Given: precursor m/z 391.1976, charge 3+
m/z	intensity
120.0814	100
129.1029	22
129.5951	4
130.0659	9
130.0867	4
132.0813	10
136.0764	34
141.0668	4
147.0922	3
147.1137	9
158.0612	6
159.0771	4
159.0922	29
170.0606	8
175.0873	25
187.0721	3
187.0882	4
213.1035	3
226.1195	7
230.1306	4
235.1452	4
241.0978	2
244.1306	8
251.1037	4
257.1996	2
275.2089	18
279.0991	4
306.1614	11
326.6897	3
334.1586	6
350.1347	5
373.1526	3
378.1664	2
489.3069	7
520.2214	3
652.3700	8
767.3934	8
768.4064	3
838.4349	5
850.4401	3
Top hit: FWADYVDKK
Estimated confidence: almost certain, 99%
Lower-ranked matches: none
Formula: C57H78N12O15 | Calculated monoisotopic mass: 1170.5710 Da | Precursor error: +0.0 ppm | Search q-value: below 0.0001 | Residues whose order the peaks leave open: F1-W2, V6-D7
Annotated peaks:
120.0814	100	immonium F
129.1029	22	y1-H2O
129.5951	4	y2-NH3++
130.0659	9	unknown
130.0867	4	y1-NH3
132.0813	10	unknown
136.0764	34	immonium Y
141.0668	4	unknown
147.0922	3	unknown
147.1137	9	y1
158.0612	6	unknown
159.0771	4	int. AD-CO
159.0922	29	immonium W
170.0606	8	unknown
175.0873	25	unknown
187.0721	3	int. AD
187.0882	4	unknown
213.1035	3	unknown
226.1195	7	unknown
230.1306	4	unknown
235.1452	4	unknown
241.0978	2	unknown
244.1306	8	int. DK
251.1037	4	int. DY-CO
257.1996	2	y2-H2O
275.2089	18	y2
279.0991	4	int. DY
306.1614	11	a2
326.6897	3	y5++
334.1586	6	b2
350.1347	5	int. ADY
373.1526	3	int. WAD
378.1664	2	int. DYV
489.3069	7	y4
520.2214	3	b4
652.3700	8	y5
767.3934	8	y6
768.4064	3	unknown
838.4349	5	y7
850.4401	3	unknown

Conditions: The digestion used trypsin. The fragmentation method was HCD.